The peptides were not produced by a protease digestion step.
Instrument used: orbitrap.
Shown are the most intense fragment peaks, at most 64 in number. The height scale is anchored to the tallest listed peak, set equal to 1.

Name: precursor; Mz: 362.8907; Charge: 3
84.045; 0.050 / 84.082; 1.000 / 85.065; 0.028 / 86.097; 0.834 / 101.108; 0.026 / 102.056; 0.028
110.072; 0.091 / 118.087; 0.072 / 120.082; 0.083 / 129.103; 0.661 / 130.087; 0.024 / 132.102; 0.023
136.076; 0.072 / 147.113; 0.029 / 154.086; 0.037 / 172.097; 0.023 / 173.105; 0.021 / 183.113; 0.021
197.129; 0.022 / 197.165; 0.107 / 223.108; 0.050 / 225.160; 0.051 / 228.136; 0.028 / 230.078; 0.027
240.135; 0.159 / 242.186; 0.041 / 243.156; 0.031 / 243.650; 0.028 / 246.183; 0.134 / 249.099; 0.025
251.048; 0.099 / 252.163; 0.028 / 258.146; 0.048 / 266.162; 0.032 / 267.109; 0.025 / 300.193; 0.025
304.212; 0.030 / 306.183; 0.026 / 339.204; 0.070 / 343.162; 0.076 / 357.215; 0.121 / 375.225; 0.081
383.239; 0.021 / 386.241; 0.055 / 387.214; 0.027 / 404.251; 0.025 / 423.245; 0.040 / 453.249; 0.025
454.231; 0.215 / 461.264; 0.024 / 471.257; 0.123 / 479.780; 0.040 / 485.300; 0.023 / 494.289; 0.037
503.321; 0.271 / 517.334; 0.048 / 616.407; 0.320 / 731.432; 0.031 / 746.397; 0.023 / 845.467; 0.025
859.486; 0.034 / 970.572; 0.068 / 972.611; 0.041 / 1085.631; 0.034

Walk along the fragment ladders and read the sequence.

A neutral mass of 1085.650 Da follows from the precursor at m/z 362.8907 with charge 3+.

The y series is read from the C-terminus and starts from water plus a proton (19.018):
y1 118.087: +99.069 = V
y2 246.183: +128.096 = K
y3 375.225: +129.042 = E
y4 503.321: +128.096 = K
y5 616.407: +113.086 = L/I
y6 731.432: +115.025 = D
y7 845.467: +114.035 = N
Intact peptide (MH+) less the final y ion: 241.19 = a gap (could be K + L/I, in either order)

Starting from a proton (1.007), the b series reads from the N-terminus:
b2 242.186: +241.179 = a gap (could be K + L/I, in either order)
b4 471.257: +229.071 = a gap (could be D + N, in either order)

So far the sequence reads [241.179 Da]NDLKEKV, with masses in place of the unread parts. L = Leu or Ile.

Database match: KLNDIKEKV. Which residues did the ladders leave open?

The gap of 241.179 is KL, calculated 241.179.
Whole peptide: calculated 1085.644 Da, measured 1085.650.

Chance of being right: 99%
Explained peaks:
118.087: y1 +V
246.183: y2 +K
375.225: y3 +E
503.321: y4 +K
252.163: y4 2+
616.407: y5 +I
731.432: y6 +D
845.467: y7 +N
423.245: y7 2+
479.780: y8 2+ +L
242.186: b2 +KL
471.257: b4 +ND
243.156: y4-H2O 2+
243.650: y4-NH3 2+
300.193: y5-NH3 2+
225.160: b2-NH3
339.204: b3-NH3
453.249: b4-H2O
454.231: b4-NH3
101.108: a1
357.215: precursor-NH3 3+
228.136: int(LN)
230.078: int(ND)
240.135: int(KE-H2O)
258.146: int(KE)
343.162: int(LND)
386.241: int(KEK)
84.045: immonium E-H2O
84.082: immonium K-NH3
86.097: immonium L/I
102.056: immonium E